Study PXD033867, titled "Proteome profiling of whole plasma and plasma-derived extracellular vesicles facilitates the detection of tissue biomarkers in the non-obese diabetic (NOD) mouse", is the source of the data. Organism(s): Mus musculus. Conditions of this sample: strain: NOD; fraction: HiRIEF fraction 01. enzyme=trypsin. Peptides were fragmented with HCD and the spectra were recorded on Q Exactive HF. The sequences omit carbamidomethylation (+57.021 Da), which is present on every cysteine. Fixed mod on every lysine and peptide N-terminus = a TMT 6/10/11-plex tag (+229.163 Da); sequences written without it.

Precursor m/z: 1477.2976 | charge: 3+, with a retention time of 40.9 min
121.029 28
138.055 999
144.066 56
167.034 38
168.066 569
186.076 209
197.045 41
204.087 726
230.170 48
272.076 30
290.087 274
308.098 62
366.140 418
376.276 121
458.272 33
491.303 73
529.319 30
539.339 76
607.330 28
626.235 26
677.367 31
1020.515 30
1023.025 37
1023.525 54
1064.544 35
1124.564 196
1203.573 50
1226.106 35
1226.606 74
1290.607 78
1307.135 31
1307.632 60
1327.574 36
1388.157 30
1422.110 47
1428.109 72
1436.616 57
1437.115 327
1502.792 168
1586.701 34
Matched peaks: none made
First choice: no peptide assigned
Measured neutral mass: 4428.871 Da